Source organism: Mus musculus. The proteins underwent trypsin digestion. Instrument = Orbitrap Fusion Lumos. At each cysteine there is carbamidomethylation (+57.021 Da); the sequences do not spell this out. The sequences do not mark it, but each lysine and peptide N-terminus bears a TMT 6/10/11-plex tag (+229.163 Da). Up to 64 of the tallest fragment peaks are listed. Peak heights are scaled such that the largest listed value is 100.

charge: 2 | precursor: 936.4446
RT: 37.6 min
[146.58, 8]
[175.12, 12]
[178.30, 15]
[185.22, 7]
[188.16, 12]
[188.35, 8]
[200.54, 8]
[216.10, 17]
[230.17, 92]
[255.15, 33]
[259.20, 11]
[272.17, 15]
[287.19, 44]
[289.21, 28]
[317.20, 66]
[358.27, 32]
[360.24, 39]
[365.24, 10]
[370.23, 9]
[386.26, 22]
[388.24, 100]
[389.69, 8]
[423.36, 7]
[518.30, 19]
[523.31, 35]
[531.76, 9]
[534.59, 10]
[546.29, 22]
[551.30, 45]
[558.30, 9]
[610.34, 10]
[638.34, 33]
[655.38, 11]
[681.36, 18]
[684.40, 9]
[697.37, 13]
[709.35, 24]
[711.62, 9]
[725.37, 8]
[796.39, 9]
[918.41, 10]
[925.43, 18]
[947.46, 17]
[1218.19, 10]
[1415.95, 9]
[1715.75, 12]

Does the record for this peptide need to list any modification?
Negative.

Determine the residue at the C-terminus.
The residue is arginine (R).

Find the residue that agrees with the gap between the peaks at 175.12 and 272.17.
The residue mass of proline (P) is 97.05, which matches the gap of 97.05.

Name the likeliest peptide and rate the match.
GVCYSESQSSASQPR
P(correct): 0.99

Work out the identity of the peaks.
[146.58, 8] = unknown
[175.12, 12] = y1
[178.30, 15] = unknown
[185.22, 7] = unknown
[188.16, 12] = unknown
[188.35, 8] = unknown
[200.54, 8] = unknown
[216.10, 17] = unknown
[230.17, 92] = intact tag
[255.15, 33] = y2-NH3
[259.20, 11] = a1
[272.17, 15] = y2
[287.19, 44] = b1
[289.21, 28] = unknown
[317.20, 66] = unknown
[358.27, 32] = a2
[360.24, 39] = unknown
[365.24, 10] = unknown
[370.23, 9] = unknown
[386.26, 22] = b2
[388.24, 100] = unknown
[389.69, 8] = unknown
[423.36, 7] = unknown
[518.30, 19] = a3
[523.31, 35] = unknown
[531.76, 9] = unknown
[534.59, 10] = unknown
[546.29, 22] = b3
[551.30, 45] = unknown
[558.30, 9] = y5
[610.34, 10] = unknown
[638.34, 33] = unknown
[655.38, 11] = unknown
[681.36, 18] = a4
[684.40, 9] = unknown
[697.37, 13] = unknown
[709.35, 24] = b4
[711.62, 9] = unknown
[725.37, 8] = unknown
[796.39, 9] = b5
[918.41, 10] = unknown
[925.43, 18] = b6
[947.46, 17] = y9
[1218.19, 10] = unknown
[1415.95, 9] = unknown
[1715.75, 12] = unknown

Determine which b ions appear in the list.
b1, b2, b3, b4, b5 and b6.

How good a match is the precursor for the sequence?
m/z calculated: 936.4414. Resulting error: +3.4 ppm.

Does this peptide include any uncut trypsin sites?
The peptide contains none.